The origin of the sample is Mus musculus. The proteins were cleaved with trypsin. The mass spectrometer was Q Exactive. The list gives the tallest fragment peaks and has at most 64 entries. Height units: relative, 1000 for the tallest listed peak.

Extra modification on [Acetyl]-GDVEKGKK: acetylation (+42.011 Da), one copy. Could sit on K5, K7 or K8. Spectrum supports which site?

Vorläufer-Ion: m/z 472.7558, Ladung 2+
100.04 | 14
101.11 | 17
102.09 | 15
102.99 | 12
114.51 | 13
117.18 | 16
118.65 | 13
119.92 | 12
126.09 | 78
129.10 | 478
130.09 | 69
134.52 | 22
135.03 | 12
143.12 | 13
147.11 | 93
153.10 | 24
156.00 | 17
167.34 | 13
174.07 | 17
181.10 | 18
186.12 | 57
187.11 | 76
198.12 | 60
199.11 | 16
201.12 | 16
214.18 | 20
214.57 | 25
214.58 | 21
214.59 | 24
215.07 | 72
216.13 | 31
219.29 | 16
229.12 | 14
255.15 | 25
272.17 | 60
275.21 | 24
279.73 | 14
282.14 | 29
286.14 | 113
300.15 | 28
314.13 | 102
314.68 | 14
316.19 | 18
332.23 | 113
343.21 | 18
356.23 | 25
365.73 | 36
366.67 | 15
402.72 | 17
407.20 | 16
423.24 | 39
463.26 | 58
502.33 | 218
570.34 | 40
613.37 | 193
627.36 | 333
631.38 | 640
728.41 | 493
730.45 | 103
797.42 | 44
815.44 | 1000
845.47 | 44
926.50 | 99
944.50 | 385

Checked against y2 at 275.21 and y3 at 332.23: K5 fits, no fit for K7. The fragment evidence, y1 at 147.11, y2 at 275.21 and y3 at 332.23, agrees with K5 but not with K8. K5 is the site: [Acetyl]-GDVEK[Acetyl]GKK.

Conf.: 99%
Annotation:
y5 631.38
y1-18 129.10
prec 944.50
y4 502.33
y5-18 613.37
y3 332.23
a3 286.14
y6 730.45
b3 314.13
y1 147.11
imm. K(ac)-17 126.09
b2 215.07
y1-17 130.09
y7 845.47
y7^2 423.24
y6^2 365.73
int. K[Acetyl]GK 356.23
y2 275.21
y5^2 316.19
imm. K 101.11
b1 100.04
imm. K(ac) 143.12